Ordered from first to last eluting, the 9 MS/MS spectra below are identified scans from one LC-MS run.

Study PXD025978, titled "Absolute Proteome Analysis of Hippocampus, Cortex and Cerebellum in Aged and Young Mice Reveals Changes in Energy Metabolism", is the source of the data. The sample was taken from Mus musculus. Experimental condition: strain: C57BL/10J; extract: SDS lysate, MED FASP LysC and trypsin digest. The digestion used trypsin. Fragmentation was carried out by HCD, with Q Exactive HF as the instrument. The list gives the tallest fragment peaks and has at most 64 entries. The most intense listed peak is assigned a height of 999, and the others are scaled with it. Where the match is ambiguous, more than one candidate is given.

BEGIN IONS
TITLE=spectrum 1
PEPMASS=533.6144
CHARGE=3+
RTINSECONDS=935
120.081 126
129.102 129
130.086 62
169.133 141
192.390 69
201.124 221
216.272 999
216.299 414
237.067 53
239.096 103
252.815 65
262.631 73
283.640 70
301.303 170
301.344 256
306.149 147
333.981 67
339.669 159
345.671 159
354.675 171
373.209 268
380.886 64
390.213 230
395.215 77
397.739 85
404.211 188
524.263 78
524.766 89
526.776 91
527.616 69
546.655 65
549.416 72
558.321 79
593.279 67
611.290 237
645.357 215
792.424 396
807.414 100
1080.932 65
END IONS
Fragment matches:
ion	m/z
immonium F	120.08
y1-H2O	129.10
y1-NH3	130.09
b4^2	262.63
b5^2	306.15
b6-H2O^2	345.67
b6^2	354.68
y3	373.21
b7^2	404.21
b4	524.26
prec-H2O^3	527.62
y5	558.32
b5-H2O	593.28
b5	611.29
y6	645.36
y7	792.42
b7	807.41
Suggested sequence: TERHSPVFSGKPEK, secure
Mods: none | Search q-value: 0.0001 | Order not shown by the fragments: T1-H4, G10-K11, P12-K14

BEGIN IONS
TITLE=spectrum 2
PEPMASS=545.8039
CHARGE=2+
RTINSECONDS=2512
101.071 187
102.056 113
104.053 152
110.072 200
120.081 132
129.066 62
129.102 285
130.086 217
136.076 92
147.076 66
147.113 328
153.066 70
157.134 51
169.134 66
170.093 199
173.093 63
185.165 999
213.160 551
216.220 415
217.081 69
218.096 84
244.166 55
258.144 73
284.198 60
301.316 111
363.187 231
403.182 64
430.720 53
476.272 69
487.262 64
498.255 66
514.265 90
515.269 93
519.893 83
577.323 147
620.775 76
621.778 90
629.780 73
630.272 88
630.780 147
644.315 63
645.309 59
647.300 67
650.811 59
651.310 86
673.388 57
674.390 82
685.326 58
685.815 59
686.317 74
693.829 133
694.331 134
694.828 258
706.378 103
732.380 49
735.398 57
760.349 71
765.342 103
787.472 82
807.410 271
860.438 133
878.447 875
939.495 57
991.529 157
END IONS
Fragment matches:
ion	m/z
immonium E	102.06
y1-H2O	129.10
y1-NH3	130.09
y1	147.11
int. AT	173.09
a2	185.17
b2	213.16
int. SE	217.08
y2-H2O	258.14
b3	284.20
y3	363.19
int. ATET	403.18
y8-H2O^2	430.72
y4	476.27
y9-H2O^2	487.26
y5	577.32
y7	807.41
y8-H2O	860.44
y8	878.45
y9	991.53
Suggested sequence: VLATETLSEK, secure
Mods: none | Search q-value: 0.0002 | Order not shown by the fragments: T4-E5, S8-E9

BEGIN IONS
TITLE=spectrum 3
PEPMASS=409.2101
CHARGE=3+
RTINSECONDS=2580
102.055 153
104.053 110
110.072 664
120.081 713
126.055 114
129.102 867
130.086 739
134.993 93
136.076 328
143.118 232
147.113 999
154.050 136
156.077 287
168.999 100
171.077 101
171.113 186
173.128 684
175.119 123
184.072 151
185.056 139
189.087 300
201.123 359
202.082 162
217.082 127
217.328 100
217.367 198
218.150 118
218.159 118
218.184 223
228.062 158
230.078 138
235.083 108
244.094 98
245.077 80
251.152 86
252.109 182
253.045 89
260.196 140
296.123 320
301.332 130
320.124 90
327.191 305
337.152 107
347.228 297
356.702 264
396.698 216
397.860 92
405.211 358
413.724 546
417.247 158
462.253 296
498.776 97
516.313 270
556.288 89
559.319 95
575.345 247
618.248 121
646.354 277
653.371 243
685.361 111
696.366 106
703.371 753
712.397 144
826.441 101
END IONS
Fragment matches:
ion	m/z
immonium E	102.06
immonium H	110.07
y1	175.12
a2	189.09
b2	217.08
y5^2	327.19
y3	417.25
y4	516.31
y5	653.37
Suggested sequence: SEDGALHVIER, probable
Mods: none | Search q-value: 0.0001 | Order not shown by the fragments: S1-E2, D3-L6, I9-E10

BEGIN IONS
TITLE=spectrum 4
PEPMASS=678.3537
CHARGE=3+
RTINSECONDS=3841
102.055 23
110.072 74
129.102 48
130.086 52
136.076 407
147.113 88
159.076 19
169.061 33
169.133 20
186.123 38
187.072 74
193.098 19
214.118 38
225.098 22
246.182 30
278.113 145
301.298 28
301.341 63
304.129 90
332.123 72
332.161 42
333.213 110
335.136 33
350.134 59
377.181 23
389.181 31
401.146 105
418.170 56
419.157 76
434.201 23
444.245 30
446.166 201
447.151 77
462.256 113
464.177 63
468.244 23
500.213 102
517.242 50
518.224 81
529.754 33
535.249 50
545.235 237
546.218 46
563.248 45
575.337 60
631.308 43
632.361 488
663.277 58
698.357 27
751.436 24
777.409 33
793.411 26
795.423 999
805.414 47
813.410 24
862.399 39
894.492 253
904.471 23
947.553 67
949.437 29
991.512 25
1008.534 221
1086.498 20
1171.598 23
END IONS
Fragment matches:
ion	m/z
immonium H	110.07
y1-H2O	129.10
y1-NH3	130.09
immonium Y	136.08
y1	147.11
b2	159.08
b13^2	698.36
y6	751.44
y14-H2O^2	777.41
b8	862.40
y8	947.55
b9	949.44
b10	1086.50
Suggested sequence: GTFRDLGDSHPVLYQSLK, probable
Mods: none | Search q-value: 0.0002 | Order not shown by the fragments: G1-T2, F3-D8, P11-V12, Y14-L17
Apparently also in the isolation window: EGYNVYGIESVK/2 at m/z 679.33, with b2 187.07, y2 246.18, y3 333.21, b3 350.13, y4 462.26, b4 464.18, b5 563.25, y5 575.34, y6 632.36, y7 795.42, y8 894.49, y9 1008.53, y10 1171.60

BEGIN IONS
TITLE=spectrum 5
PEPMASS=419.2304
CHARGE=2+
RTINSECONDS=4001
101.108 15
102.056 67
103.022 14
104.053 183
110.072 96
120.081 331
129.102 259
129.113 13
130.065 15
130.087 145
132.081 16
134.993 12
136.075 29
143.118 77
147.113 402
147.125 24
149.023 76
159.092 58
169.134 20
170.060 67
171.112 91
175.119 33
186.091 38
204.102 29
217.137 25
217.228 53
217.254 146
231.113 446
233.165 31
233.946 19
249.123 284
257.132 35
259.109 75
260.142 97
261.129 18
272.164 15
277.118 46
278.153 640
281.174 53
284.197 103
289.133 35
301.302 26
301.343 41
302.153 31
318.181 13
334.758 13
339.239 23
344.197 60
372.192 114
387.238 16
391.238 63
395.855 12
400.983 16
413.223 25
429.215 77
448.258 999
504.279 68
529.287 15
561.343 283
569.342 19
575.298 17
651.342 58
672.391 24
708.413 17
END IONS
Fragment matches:
ion	m/z
immonium K	101.11
a1	102.06
immonium M	104.05
immonium F	120.08
y1-H2O	129.10
y1-NH3	130.09
int. IG-CO	143.12
y1	147.11
int. IG	171.11
a2	249.12
b2-H2O	259.11
y2-H2O	260.14
y2-NH3	261.13
b2	277.12
y2	278.15
y5^2	281.17
int. IGI	284.20
int. GIM	302.15
int. FIG	318.18
b3-H2O	372.19
y3	391.24
b4-H2O	429.22
y4	448.26
y5	561.34
y6	708.41
Suggested sequence: EFIGIMK, secure
Mods: none | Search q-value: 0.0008 | Order not shown by the fragments: none

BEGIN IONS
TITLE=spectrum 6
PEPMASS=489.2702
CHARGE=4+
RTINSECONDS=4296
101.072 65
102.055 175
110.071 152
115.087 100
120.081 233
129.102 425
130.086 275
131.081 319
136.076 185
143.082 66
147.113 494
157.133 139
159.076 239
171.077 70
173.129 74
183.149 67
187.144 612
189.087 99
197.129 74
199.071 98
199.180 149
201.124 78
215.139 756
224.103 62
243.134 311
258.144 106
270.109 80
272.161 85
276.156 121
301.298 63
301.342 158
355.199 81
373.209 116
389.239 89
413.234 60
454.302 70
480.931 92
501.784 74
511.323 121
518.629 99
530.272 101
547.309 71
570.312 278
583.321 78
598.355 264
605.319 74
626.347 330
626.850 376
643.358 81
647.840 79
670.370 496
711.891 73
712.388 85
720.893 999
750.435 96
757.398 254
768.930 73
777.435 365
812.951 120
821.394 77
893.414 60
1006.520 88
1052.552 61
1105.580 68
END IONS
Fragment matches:
ion	m/z
immonium Q	101.07
immonium E	102.06
immonium H	110.07
y1-H2O	129.10
y1-NH3	130.09
int. SA-CO	131.08
y1	147.11
int. SA	159.08
int. TS-H2O	171.08
int. SL-CO	173.13
int. TS	189.09
int. SL	201.12
a2	215.14
b2	243.13
y2-H2O	258.14
int. SAL	272.16
y2	276.16
int. SALT	373.21
y3	389.24
y12^3	480.93
y8^2	501.78
y13^3	518.63
y9^2	570.31
y5	605.32
y10^2	626.85
y11^2	670.37
y12-H2O^2	711.89
y12-H2O^2 iso1	712.39
y12^2	720.89
y13-NH3^2	768.93
y13^2	777.44
y14^2	812.95
Suggested sequence: IESALTSLHQRISELEK, secure
Mods: none | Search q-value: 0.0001 | Order not shown by the fragments: I1-E2, Q10-I12, S13-E14
Apparently also in the isolation window: LREMLNISGPPLK/3 at m/z 489.95, with y4 454.30, y5 511.32, b4 530.27, y6 598.36, b5 643.36, b6 757.40

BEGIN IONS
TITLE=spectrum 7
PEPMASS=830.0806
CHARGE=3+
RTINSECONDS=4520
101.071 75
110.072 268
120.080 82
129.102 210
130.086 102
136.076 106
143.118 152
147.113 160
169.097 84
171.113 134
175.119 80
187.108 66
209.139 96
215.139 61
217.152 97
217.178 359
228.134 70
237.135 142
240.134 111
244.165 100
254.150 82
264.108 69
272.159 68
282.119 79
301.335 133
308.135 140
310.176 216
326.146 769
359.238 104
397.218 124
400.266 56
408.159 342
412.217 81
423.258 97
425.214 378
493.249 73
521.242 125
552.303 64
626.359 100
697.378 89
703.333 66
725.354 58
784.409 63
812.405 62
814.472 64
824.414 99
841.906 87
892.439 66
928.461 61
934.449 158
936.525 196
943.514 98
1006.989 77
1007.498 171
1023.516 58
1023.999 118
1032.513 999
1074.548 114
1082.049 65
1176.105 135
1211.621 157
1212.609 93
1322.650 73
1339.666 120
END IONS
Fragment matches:
ion	m/z
immonium Q	101.07
immonium H	110.07
y1	175.12
int. HV-CO	209.14
int. QV	228.13
int. HV	237.14
int. PVG	254.15
b3-H2O	308.14
b3	326.15
y3	359.24
a4	397.22
b4	425.21
int. QVQH	493.25
y7	814.47
prec-NH3^3	824.41
y16^2	934.45
y8	943.51
y18-H2O^2	1023.52
y18-NH3^2	1024.00
y18^2	1032.51
y9	1074.55
y19^2	1082.05
y10	1211.62
y11-NH3	1322.65
y11	1339.67
Suggested sequence: STHVPVGEDQVQHMELVQDLAR, probable
Mods: none | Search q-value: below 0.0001 | Order not shown by the fragments: S1-H3, P5-V6, G7-V11, L16-D19, L20-A21
Apparently also in the isolation window: AVTIATPATAAPAAVSAATTTSAQEEPAAAPEPRK/4 at m/z 830.44, with y1 147.11, b2 171.11, b3 272.16, y3 400.27, y5 626.36, y9 936.53

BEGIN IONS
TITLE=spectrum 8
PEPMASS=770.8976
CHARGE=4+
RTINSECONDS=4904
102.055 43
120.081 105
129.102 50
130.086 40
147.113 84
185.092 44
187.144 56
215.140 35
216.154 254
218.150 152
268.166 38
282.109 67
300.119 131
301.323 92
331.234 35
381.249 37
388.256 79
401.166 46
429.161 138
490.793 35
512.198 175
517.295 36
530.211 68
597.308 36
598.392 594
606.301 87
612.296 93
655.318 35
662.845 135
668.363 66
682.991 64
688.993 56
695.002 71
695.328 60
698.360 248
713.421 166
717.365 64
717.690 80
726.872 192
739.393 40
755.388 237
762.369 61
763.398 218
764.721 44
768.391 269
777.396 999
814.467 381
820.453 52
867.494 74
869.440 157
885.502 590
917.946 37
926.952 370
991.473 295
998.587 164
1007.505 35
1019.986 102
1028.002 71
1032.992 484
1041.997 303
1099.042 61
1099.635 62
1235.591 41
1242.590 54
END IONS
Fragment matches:
ion	m/z
immonium E	102.06
y1-H2O	129.10
y1-NH3	130.09
y1	147.11
int. PS	185.09
int. TL-CO	187.14
int. TL	215.14
y2	218.15
int. PLG	268.17
int. PSD-H2O	282.11
int. PSD	300.12
y3	331.23
int. PLGL	381.25
y4	388.26
int. TPSD	401.17
int. PSDE	429.16
y10-H2O^2	490.79
int. PSDET	530.21
y6	598.39
b12^2	606.30
b13^2	662.85
b21^3	695.00
b14^2	698.36
y7	713.42
b15^2	726.87
y15-H2O^2	755.39
b16-H2O^2	768.39
b16^2	777.40
y8	814.47
y9-H2O	867.49
b18^2	869.44
y9	885.50
b19-H2O^2	917.95
b19^2	926.95
b20^2	991.47
y10	998.59
b21-H2O^2	1032.99
b21^2	1042.00
y11	1099.64
Suggested sequence: GRMGPPGRESVSLAGTPSDETLATDPLGLAK, secure
Mods: none | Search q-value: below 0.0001 | Order not shown by the fragments: G1-S12, P17-S18, P26-L27

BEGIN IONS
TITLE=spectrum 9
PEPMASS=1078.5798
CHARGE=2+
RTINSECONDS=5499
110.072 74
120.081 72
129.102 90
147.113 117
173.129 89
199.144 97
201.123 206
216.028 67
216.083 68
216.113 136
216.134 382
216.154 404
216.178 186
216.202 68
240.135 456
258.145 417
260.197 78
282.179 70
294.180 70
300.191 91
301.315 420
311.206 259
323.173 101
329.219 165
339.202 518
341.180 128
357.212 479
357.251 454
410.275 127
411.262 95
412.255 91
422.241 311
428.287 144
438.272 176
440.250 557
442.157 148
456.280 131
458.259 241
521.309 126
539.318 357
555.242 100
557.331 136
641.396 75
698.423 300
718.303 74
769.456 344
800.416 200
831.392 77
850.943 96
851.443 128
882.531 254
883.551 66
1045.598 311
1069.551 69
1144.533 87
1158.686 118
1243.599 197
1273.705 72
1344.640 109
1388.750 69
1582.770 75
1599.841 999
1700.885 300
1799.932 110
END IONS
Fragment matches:
ion	m/z
a2	129.10
y1	147.11
int. TV-CO	173.13
int. VV	199.14
int. TV	201.12
b3-H2O	240.14
b3	258.15
y2	260.20
int. TVV-H2O	282.18
int. TVV	300.19
a4	329.22
b4-H2O	339.20
b4	357.21
y3	357.25
a5	428.29
b5-H2O	438.27
int. PDND	442.16
b5	456.28
b6-H2O	539.32
int. PDNDI	555.24
b6	557.33
y6	641.40
y7	698.42
int. PDNDIY	718.30
y8	769.46
y15^2	800.42
y16^2	850.94
y16^2 iso1	851.44
y9	882.53
y10	1045.60
y11	1158.69
y12	1273.71
y15	1599.84
y16	1700.89
b18	1799.93
Suggested sequence: VGTVVTPDNDIYIAGGQVPLK, secure
Mods: none | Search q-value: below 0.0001 | Order not shown by the fragments: V1-T3, P7-N9, G16-V18